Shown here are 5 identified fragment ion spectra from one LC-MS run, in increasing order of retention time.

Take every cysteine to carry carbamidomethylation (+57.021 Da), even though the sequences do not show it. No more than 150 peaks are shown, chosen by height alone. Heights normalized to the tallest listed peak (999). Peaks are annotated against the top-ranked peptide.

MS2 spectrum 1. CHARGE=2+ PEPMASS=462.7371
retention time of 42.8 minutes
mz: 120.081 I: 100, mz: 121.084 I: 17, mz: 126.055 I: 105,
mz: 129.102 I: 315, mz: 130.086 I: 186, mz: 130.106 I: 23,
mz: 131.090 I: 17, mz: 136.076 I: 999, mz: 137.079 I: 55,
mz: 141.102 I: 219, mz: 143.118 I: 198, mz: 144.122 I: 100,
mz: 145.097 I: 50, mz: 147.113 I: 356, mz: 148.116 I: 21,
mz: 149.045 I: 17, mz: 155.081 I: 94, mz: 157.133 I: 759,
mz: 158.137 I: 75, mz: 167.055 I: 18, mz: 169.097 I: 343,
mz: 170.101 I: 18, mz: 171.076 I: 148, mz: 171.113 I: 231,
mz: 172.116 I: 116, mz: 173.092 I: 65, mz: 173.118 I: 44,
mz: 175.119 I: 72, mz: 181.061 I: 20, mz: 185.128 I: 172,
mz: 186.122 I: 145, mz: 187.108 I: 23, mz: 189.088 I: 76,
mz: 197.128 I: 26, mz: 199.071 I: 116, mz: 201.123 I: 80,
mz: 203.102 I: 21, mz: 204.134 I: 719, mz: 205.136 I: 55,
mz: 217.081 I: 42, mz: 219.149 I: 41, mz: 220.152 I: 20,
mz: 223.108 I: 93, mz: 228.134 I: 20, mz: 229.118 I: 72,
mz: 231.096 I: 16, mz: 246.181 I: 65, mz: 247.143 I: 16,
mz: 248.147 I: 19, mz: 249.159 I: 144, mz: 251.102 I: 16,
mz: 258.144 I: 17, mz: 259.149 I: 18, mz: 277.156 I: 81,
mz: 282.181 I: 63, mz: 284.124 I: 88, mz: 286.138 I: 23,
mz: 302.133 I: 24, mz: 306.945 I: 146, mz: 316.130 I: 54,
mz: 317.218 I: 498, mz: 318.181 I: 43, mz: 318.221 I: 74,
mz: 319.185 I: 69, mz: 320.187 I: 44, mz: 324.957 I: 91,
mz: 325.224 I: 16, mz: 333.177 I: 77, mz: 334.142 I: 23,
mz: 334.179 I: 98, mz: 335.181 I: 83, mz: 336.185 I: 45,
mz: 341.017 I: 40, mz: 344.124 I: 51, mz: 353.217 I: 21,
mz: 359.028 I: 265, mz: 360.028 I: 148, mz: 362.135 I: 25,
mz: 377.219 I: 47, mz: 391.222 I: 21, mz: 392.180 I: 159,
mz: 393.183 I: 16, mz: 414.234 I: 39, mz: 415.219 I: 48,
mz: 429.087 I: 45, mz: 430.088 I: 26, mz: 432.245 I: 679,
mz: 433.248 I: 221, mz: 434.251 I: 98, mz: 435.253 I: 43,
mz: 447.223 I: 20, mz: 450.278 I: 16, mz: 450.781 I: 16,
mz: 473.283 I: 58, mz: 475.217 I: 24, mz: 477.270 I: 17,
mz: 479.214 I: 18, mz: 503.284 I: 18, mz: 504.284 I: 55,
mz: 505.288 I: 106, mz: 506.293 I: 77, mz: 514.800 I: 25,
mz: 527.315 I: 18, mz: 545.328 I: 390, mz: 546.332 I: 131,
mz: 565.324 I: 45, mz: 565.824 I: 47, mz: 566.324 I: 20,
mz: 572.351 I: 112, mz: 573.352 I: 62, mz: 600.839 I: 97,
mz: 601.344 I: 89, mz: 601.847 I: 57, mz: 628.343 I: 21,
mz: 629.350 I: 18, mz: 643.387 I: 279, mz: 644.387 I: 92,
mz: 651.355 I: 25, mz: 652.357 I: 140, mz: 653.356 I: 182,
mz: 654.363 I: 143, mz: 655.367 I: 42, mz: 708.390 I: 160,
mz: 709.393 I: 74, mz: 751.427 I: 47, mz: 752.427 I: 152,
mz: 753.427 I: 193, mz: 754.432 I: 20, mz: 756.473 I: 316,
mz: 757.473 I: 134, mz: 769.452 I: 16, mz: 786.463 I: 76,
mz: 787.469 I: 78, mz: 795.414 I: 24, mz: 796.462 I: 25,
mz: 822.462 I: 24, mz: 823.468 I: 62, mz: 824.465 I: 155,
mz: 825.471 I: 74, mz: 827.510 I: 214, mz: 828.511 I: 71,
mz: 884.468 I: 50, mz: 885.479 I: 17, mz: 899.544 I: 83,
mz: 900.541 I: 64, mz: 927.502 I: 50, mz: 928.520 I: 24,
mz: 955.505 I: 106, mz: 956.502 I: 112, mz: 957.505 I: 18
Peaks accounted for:
y1-18: 129.102
y1-17: 130.086
y1-18 13C: 130.106
y1-17 13C: 131.090
imm(Y): 136.076
imm(Y) 13C: 137.079
y1: 147.113
y1 13C: 148.116
y2-18: 186.122
y2-17: 187.108
a2: 189.088
b2-18: 199.071
y2: 204.134
y2 13C: 205.136
b2: 217.081
int DIG: 286.138
y3: 317.218
y3 13C: 318.221
b3-18: 362.135
int YLD: 392.180
int YLD 13C: 393.183
y4-18: 414.234
y4-17: 415.219
y4: 432.245
y4 13C: 433.248
y4 13C2: 434.251
y4 13C3: 435.253
b4-18: 475.217
int SYLD: 479.214
y5-18: 527.315
y5: 545.328
y5 13C: 546.332
y6: 708.390
y6 13C: 709.393
Best candidate: ESYLDIGK
Confidence: 99%
Modified residues: none | Calculated mass: 923.4600 Da | From protein: Biotin-dependent 3-methylcrotonyl-coenzyme A carboxylase alpha1 subunit (accA1, P9WPQ3)

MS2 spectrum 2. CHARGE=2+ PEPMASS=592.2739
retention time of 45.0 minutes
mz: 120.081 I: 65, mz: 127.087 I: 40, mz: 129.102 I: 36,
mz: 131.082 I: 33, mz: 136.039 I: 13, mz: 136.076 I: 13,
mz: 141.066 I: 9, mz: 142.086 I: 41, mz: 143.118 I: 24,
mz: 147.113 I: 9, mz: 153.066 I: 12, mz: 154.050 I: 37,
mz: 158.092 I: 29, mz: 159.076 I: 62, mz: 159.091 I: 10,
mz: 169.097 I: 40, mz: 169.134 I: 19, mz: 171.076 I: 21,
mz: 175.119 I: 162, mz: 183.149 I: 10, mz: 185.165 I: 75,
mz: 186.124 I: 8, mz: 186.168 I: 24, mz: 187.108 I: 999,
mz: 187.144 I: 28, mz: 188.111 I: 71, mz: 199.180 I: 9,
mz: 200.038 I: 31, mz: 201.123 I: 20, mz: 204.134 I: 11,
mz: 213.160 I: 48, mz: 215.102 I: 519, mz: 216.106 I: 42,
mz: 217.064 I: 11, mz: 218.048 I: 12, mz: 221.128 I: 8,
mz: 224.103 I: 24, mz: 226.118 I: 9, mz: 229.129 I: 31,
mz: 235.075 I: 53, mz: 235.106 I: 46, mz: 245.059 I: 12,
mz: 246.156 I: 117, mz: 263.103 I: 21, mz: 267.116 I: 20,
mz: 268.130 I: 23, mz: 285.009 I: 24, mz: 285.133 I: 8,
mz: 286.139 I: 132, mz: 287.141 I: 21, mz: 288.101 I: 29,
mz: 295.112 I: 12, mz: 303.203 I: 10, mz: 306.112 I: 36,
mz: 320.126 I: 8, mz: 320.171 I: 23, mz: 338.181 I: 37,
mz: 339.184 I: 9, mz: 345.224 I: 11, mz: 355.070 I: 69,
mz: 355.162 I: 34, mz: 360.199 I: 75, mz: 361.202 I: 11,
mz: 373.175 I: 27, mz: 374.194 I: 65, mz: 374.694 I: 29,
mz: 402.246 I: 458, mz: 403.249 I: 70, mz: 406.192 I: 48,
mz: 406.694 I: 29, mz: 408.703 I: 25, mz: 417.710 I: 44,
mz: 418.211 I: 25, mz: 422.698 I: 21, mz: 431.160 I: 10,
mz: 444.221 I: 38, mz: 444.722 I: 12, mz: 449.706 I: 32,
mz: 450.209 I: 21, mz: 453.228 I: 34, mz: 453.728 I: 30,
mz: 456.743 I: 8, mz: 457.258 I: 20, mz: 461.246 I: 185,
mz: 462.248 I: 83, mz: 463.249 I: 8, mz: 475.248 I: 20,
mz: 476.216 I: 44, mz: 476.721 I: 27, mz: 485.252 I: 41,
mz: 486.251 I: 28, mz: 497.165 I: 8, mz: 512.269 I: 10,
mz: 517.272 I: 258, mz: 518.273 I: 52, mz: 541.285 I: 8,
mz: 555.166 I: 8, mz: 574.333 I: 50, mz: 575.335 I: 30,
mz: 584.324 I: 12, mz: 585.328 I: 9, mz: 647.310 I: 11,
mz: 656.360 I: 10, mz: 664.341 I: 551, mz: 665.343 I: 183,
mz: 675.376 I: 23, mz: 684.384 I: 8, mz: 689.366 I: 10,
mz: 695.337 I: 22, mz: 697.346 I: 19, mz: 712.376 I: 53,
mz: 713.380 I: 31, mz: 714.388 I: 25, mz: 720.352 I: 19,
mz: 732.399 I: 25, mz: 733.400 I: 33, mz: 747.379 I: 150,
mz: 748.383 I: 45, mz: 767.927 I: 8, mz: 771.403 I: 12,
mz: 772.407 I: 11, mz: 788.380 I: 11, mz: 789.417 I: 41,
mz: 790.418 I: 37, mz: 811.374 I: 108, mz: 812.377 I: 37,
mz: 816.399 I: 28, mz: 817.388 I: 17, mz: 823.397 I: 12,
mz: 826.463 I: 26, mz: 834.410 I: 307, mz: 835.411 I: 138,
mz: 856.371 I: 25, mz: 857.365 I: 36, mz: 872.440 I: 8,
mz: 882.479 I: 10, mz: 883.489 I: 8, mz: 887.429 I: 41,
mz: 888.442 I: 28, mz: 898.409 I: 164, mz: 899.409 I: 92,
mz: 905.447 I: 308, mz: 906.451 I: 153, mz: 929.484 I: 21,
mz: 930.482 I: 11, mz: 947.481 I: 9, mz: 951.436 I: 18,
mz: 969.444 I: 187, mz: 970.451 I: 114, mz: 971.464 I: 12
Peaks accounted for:
imm(F): 120.081
int AS-28: 131.082
int AS-18: 141.066
y1-17: 158.092
int AS: 159.076
y1: 175.119
a2: 187.108
a2 13C: 188.111
b2: 215.102
b2 13C: 216.106
int SM[Oxidation]-18: 217.064
y2-17: 229.129
int SM[Oxidation]: 235.075
int FD-28: 235.106
y2: 246.156
int FD: 263.103
int M[Oxidation]F-28: 267.116
b3-18: 268.130
b3: 286.139
b3 13C: 287.141
int ASM[Oxidation]-18: 288.101
int M[Oxidation]F: 295.112
int ASM[Oxidation]: 306.112
int FDG: 320.126
y3: 345.224
b4-18: 355.162
b4: 373.175
y7-64^2: 374.194
y7-64^2 13C: 374.694
y4: 402.246
y4 13C: 403.249
y7^2: 406.192
y7^2 13C: 406.694
y8-64^2: 417.710
y8-64^2 13C: 418.211
y8^2: 449.706
y8^2 13C: 450.209
y9-18^2: 476.216
y9-18^2 13C: 476.721
int SM[Oxidation]FD: 497.165
y5: 517.272
y5 13C: 518.273
y6-17: 647.310
y6: 664.341
y6 13C: 665.343
y7-64: 747.379
y7-64 13C: 748.383
y7: 811.374
y7 13C: 812.377
y8-64: 834.410
y8-64 13C: 835.411
y8: 898.409
y8 13C: 899.409
y9-64: 905.447
y9-64 13C: 906.451
y9-18: 951.436
y9: 969.444
y9 13C: 970.451
y9 13C2: 971.464
Best candidate: DVASM[Oxidation]FDGVAR
Confidence: 99%
Modified residues: oxidation on M5 | Calculated mass: 1182.5339 Da | From protein: Demethylmenaquinone methyltransferase (menG, P9WFR3)
Likely interfering peptide: VTHFVAGIGTGGTITGAGR, charge 3, m/z 591.32; its peaks: b2 201.123, b3 338.181, y4 360.199, y5 461.246, b4 485.252, y6 574.333, b5 584.324, y7 675.376, b7 712.376, y8 732.399, y9 789.417, b9 882.479, y11 947.481

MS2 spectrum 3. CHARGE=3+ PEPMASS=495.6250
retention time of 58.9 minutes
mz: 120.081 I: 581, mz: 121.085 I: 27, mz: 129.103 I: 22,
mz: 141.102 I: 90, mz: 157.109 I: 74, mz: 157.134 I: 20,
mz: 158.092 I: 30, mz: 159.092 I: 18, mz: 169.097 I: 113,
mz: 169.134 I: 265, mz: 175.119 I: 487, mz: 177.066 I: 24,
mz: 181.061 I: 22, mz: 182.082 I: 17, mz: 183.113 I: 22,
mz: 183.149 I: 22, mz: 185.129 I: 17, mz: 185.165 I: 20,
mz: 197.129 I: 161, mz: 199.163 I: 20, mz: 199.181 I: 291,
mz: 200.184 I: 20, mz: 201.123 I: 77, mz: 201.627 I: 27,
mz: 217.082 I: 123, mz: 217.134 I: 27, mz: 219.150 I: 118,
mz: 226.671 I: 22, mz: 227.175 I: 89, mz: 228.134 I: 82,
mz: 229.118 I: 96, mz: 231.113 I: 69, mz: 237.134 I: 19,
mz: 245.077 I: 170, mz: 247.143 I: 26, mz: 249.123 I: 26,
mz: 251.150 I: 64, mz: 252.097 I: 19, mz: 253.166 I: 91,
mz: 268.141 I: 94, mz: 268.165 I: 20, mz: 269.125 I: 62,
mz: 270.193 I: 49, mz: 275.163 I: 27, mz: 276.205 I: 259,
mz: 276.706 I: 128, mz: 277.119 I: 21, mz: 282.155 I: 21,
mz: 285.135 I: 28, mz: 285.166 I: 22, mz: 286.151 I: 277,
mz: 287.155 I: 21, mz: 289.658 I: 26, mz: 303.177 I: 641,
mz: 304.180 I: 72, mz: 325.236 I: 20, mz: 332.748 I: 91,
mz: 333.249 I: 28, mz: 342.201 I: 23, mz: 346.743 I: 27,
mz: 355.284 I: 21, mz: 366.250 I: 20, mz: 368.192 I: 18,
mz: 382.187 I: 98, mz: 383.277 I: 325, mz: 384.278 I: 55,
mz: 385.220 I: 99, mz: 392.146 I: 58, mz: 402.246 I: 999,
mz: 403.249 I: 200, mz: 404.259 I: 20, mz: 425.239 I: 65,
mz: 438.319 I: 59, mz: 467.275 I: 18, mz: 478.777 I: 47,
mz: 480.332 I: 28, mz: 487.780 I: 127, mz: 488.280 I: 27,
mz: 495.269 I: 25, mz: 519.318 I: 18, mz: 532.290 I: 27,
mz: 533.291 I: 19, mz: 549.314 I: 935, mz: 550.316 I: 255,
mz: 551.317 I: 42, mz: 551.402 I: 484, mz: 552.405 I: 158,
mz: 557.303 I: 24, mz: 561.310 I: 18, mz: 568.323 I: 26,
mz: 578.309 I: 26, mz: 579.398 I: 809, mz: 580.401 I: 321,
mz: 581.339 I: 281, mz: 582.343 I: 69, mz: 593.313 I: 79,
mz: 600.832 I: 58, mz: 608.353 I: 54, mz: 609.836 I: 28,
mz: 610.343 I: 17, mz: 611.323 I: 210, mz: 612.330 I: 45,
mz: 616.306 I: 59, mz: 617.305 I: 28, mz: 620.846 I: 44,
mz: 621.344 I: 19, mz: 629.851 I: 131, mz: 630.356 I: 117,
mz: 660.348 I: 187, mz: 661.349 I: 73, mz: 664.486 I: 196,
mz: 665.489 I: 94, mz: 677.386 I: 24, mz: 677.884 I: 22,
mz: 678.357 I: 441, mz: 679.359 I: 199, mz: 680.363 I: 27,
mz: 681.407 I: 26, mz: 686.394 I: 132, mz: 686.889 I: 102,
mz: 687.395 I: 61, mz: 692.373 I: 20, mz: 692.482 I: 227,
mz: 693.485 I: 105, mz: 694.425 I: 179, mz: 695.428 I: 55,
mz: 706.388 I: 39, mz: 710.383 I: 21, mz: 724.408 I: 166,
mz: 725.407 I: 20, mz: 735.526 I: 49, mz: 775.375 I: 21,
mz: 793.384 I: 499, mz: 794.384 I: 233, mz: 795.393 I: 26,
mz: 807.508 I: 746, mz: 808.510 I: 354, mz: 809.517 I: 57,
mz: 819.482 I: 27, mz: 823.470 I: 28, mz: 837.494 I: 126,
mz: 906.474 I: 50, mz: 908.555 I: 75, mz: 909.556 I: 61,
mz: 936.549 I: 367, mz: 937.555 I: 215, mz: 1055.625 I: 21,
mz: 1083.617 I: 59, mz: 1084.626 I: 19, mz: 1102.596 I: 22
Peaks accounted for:
imm(F): 120.081
imm(F) 13C: 121.085
y1-18: 157.109
y1-17: 158.092
int PV-28: 169.134
y1: 175.119
int PV: 197.129
a2: 199.181
a2 13C: 200.184
int LD-28: 201.123
int DE-28: 217.082
int FV-28: 219.150
b2: 227.175
int VQ: 228.134
int LD: 229.118
int DE: 245.077
int FV: 247.143
int EF-28: 249.123
int LR: 270.193
y4^2: 275.163
int EF: 277.119
y2-18: 285.166
y2-17: 286.151
y2-17 13C: 287.155
y2: 303.177
y2 13C: 304.180
b6^2: 346.743
a3: 355.284
b3-17: 366.250
b3: 383.277
b3 13C: 384.278
y3-17: 385.220
int DEF: 392.146
y3: 402.246
y3 13C: 403.249
b7^2: 404.259
int PVLD: 425.239
b4: 480.332
y4-17: 532.290
y4-17 13C: 533.291
y4: 549.314
y4 13C: 550.316
y4 13C2: 551.317
a5: 551.402
a5 13C: 552.405
b5: 579.398
b5 13C: 580.401
y10-18^2: 620.846
y10-18^2 13C: 621.344
y10^2: 629.851
y10^2 13C: 630.356
y5-18: 660.348
y5-18 13C: 661.349
a6: 664.486
a6 13C: 665.489
y11-18^2: 677.386
y11-18^2 13C: 677.884
y5: 678.357
y5 13C: 679.359
y5 13C2: 680.363
y11^2: 686.394
y11^2 13C: 686.889
y11^2 13C2: 687.395
b6: 692.482
b6 13C: 693.485
y6-18: 775.375
y6: 793.384
y6 13C: 794.384
y6 13C2: 795.393
b7: 807.508
b7 13C: 808.510
b7 13C2: 809.517
y7: 906.474
a8: 908.555
a8 13C: 909.556
b8: 936.549
b8 13C: 937.555
a9: 1055.625
b9: 1083.617
b9 13C: 1084.626
y9: 1102.596
Best candidate: LLRPVLDEFVQR
Confidence: 99%
Modified residues: none | Calculated mass: 1483.8511 Da

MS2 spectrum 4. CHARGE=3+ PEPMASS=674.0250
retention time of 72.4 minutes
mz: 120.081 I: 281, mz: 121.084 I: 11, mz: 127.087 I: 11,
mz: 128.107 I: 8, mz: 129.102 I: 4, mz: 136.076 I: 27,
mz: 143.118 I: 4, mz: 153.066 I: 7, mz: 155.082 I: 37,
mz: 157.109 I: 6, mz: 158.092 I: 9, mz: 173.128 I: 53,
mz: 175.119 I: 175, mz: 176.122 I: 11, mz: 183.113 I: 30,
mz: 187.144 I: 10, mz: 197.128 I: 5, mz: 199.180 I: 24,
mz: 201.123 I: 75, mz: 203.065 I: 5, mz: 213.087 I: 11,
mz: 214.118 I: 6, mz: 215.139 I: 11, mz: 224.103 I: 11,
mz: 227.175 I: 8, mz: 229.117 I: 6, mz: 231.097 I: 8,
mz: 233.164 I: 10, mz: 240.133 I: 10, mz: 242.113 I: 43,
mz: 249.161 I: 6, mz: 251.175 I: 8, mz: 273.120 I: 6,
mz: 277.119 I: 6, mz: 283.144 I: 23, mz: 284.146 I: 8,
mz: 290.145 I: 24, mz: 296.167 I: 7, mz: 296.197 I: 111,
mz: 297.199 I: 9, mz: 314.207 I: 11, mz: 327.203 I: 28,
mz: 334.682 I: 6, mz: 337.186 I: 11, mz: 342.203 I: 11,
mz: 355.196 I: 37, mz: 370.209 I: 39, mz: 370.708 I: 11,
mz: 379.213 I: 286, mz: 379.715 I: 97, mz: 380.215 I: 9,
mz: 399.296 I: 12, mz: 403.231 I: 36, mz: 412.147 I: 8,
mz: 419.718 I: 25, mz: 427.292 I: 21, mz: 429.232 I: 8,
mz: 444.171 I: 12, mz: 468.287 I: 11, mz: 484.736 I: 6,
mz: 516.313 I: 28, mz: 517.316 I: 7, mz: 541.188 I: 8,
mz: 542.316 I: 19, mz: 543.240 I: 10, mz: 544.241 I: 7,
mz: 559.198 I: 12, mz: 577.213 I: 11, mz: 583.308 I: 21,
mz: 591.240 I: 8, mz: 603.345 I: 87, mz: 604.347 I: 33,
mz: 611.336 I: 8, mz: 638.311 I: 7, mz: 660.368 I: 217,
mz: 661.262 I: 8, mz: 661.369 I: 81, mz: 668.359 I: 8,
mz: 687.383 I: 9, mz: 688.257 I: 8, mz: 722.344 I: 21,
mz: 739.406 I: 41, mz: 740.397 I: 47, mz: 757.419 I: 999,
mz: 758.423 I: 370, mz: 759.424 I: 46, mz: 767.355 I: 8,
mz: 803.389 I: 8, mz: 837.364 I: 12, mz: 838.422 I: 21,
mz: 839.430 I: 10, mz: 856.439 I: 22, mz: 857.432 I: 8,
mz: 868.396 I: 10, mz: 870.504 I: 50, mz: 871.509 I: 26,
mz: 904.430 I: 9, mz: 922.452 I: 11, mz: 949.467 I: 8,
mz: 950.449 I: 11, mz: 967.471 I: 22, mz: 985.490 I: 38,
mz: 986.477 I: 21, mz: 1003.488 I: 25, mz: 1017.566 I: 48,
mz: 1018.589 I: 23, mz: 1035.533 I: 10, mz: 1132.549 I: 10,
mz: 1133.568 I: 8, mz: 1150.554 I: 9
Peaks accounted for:
imm(F): 120.081
imm(F) 13C: 121.084
int PG-28: 127.087
int PG: 155.082
y1-18: 157.109
y1-17: 158.092
a2: 173.128
y1: 175.119
y1 13C: 176.122
b2-18: 183.113
int TI-28: 187.144
int TI-18: 197.128
int II-28: 199.180
b2: 201.123
int DS: 203.065
int TE-18: 213.087
int TI: 215.139
int PGS-18: 224.103
int II: 227.175
int ID: 229.117
int TE: 231.097
int PGS: 242.113
y2-17: 273.120
int EF: 277.119
y2: 290.145
b3-18: 296.197
b3-18 13C: 297.199
b3: 314.207
int IID: 342.203
int LPGS: 355.196
y7-18^2: 370.209
y7-18^2 13C: 370.708
y7^2: 379.213
y7^2 13C: 379.715
y7^2 13C2: 380.215
a4: 399.296
y3: 403.231
b4: 427.292
int IIDS: 429.232
int PGSLI: 468.287
y4: 516.313
y4 13C: 517.316
b5: 542.316
int PGSLID: 583.308
y5: 603.345
y5 13C: 604.347
b6-18: 611.336
y6: 660.368
y6 13C: 661.369
y7-18: 739.406
y7-17: 740.397
y7: 757.419
y7 13C: 758.423
y7 13C2: 759.424
b9-18: 856.439
b9-18 13C: 857.432
y8: 870.504
y8 13C: 871.509
b10-18: 985.490
b10-18 13C: 986.477
b10: 1003.488
y9: 1017.566
b11-18: 1132.549
b11-18 13C: 1133.568
b11: 1150.554
Best candidate: VTIIDSGSTEFLPGSLIDR
Confidence: 99%
Modified residues: none | Calculated mass: 2019.0524 Da | From protein: DNA-directed RNA polymerase subunit beta' (rpoC, P9WGY7)

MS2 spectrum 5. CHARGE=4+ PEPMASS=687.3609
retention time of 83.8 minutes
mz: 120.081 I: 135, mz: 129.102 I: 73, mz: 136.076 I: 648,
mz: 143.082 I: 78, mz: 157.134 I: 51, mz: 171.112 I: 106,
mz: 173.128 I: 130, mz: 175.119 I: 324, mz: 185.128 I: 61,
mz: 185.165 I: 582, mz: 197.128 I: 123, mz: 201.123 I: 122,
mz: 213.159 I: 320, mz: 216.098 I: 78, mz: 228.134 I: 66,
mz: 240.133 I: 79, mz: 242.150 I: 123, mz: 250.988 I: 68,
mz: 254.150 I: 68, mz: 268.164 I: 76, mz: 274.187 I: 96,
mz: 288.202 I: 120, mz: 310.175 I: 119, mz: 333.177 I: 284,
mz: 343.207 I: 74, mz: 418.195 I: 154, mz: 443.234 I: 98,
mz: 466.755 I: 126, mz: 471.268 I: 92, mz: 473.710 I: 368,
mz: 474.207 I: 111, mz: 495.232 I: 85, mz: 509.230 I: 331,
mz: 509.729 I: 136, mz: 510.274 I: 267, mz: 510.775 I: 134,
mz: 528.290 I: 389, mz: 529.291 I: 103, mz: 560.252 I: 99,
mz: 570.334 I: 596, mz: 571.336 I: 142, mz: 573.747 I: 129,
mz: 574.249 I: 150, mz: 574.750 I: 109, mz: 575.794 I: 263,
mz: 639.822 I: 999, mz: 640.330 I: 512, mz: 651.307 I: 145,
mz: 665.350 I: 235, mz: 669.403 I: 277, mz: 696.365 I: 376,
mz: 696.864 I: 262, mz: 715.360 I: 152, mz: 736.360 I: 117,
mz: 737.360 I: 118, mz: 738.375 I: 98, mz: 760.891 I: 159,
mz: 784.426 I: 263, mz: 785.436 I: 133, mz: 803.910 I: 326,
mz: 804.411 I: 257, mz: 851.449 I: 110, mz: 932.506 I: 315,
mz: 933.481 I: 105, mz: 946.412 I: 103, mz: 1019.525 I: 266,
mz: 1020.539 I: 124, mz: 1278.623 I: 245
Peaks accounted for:
int AA: 143.082
int IA-28: 157.134
int VA: 171.112
int LS-28: 173.128
y1: 175.119
int IA: 185.128
a2: 185.165
int LS: 201.123
b2: 213.159
int SGA: 216.098
int APA: 240.133
int VAA: 242.150
int GPL: 268.164
y7^2: 333.177
y3: 343.207
y10^2: 466.755
y5: 471.268
y11^2: 510.274
y11^2 13C: 510.775
y6: 528.290
y6 13C: 529.291
y12^2: 575.794
y14^2: 639.822
y14^2 13C: 640.330
y7: 665.350
y15^2: 696.365
y15^2 13C: 696.864
b8: 715.360
y18^2: 803.910
y18^2 13C: 804.411
y19-18^2: 851.449
y10: 932.506
y11: 1019.525
y11 13C: 1020.539
y14: 1278.623
Best candidate: VIASTGADVAAALSGAIGAMSGPLHGGAPAR
Confidence: 90%
Modified residues: none | Calculated mass: 2745.4232 Da | From protein: Putative citrate synthase 2 (citA, P9WPD3)

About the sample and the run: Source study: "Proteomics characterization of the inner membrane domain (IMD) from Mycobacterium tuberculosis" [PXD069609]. The sample was prepared from Mycobacterium tuberculosis TBR27. Experimental condition: material: inner membrane domain fraction; medium: Middlebrook 7H9 with OADC. The sample was digested using trypsin. For these measurements the instrument was Q Exactive.